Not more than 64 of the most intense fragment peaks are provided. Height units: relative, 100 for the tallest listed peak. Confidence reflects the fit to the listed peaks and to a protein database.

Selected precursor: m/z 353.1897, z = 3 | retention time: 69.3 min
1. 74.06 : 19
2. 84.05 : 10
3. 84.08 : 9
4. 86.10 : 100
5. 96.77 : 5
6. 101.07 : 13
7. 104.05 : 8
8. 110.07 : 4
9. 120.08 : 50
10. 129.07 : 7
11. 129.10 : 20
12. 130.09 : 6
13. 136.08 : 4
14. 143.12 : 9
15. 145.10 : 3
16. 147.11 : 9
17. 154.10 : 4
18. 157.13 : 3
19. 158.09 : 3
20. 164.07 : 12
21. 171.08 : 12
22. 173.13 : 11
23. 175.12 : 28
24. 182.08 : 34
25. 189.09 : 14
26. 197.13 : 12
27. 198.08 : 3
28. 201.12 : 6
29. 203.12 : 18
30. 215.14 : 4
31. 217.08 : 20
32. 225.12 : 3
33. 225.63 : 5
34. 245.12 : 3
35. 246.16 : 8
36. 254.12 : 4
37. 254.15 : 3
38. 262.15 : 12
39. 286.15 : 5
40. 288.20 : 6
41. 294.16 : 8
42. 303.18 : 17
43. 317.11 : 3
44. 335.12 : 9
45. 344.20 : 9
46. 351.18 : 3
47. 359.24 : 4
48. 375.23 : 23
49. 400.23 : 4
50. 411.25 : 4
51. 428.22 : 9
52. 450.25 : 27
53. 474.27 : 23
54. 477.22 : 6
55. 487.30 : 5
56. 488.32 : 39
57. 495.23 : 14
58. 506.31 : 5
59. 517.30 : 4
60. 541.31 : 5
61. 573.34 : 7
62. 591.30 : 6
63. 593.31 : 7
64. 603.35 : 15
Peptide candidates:
#1 [+57.0215]-VHGSGLFQR | 60%
#2 VH[+57.0215]GSGLFQR | 15%
#3 anything else | 25%
Neutral mass: 1056.547 Da
Fragment annotation, taking the likeliest candidate:
imm Q-NH3	84.05
imm L/I	86.10
imm Q	101.07
imm H	110.07
imm F	120.08
a1+	129.10
y1-NH3+	158.09
y1+	175.12
y3++	225.63
y2-NH3+	286.15
b2+	294.16
y2+	303.18
b3+	351.18
y3+	450.25
b5-H2O+	477.22
b5+	495.23

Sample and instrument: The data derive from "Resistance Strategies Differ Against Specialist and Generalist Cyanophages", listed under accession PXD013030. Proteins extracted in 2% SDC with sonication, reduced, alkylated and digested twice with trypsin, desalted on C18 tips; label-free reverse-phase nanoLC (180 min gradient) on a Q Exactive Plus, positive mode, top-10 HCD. The sample: organism: Synechococcus; treatment: cyanophage infection. Proteins were digested with trypsin. The peptide ions were fragmented by HCD.